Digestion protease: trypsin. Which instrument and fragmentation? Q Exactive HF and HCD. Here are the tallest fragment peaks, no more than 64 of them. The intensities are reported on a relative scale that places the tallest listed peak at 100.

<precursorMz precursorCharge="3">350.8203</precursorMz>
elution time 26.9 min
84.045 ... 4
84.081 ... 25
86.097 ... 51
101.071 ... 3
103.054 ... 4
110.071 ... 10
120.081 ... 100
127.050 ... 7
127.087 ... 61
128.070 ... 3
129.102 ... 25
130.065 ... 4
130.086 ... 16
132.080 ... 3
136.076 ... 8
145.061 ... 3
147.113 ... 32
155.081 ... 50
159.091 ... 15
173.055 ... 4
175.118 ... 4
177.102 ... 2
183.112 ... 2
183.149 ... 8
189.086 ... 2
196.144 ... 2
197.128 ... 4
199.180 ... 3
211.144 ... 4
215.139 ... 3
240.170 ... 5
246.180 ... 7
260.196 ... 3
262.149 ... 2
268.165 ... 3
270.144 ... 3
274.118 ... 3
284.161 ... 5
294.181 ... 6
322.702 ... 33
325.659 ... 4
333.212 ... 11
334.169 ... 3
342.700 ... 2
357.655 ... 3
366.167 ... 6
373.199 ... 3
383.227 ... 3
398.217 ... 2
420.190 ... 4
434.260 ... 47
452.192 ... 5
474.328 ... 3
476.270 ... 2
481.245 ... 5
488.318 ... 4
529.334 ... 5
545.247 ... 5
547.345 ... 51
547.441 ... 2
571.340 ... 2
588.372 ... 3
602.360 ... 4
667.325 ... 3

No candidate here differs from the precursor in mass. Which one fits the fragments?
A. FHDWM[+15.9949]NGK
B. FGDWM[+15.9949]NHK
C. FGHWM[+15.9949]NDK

B fits best.

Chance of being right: 99%
Matched peaks: 84.081 is imm K-NH3 | 110.071 is imm H | 120.081 is imm F | 129.102 is y1-H2O | 130.086 is y1-NH3 | 147.113 is y1 | 159.091 is imm W | 177.102 is a2 | 334.169 is y5-CH4SO 2+ | 357.655 is y5-NH3 2+ | 366.167 is y5 2+ | 398.217 is y3 | 420.190 is y7-CH4SO 2+ | 452.192 is y7 2+ | 545.247 is y4 | 667.325 is y5-CH4SO